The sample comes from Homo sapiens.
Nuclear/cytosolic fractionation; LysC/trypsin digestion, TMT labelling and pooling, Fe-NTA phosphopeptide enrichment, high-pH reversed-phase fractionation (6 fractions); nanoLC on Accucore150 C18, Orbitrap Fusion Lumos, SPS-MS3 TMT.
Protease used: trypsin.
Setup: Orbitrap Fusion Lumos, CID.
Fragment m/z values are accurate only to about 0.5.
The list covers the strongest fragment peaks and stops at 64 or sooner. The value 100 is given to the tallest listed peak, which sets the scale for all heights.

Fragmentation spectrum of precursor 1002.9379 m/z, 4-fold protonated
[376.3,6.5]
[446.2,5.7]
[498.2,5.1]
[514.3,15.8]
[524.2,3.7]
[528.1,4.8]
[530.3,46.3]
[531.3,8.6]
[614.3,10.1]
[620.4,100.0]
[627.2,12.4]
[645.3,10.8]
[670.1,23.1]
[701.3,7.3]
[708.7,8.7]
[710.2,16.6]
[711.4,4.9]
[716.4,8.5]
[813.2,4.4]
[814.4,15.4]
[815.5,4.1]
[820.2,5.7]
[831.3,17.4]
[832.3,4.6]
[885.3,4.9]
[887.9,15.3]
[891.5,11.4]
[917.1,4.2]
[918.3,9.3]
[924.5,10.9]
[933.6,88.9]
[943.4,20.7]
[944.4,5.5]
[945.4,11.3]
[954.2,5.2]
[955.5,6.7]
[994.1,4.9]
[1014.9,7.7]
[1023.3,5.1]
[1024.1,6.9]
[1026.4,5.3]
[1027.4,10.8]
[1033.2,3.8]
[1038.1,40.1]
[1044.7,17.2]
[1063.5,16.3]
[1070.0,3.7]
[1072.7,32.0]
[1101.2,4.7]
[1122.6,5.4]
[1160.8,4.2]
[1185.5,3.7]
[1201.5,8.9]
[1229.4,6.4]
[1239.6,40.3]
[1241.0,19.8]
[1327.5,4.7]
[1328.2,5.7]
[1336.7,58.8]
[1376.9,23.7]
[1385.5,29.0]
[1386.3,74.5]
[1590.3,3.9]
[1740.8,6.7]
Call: [TMT6plex]-TDPASLETGQDS[Phospho]EDDSGEPEDWVPDPVDADPGK[TMT6plex]
Probability correct: 0.50
Other candidates: [TMT6plex]-TDPASLETGQDSEDDS[Phospho]GEPEDWVPDPVDADPGK[TMT6plex] (prob. 0.45)
These differ only in where the modification sits.
Protein: Anaphase-promoting complex subunit 2 (ANAPC2, Q9UJX6); Species: Homo sapiens; Observed mass: 4007.722 Da
Peaks accounted for for the leading candidate:
- 376.3: y1
- 446.2: b2
- 514.3: y8++
- 530.3: y3
- 531.3: y3 isotope
- 614.3: b4
- 620.4: y10++
- 627.2: y4-H2O
- 645.3: y4
- 670.1: y11++
- 701.3: b5
- 716.4: y5
- 813.2: y6-H2O
- 814.4: b6
- 815.5: b6 isotope
- 831.3: y6
- 832.3: y6 isotope
- 933.6: y15++
- 943.4: b7
- 944.4: b7 isotope
- 1023.3: b18-H3PO4++
- 1027.4: y8
- 1044.7: b8
- 1063.5: b18-H2O++
- 1070.0: y18++
- 1072.7: b18++
- 1201.5: a10
- 1229.4: b10
- 1239.6: y10
- 1241.0: y21-NH3++ or y21-H2O++
- 1376.9: b23-H2O++ or b23-NH3++
- 1385.5: b23++ or b24-H3PO4++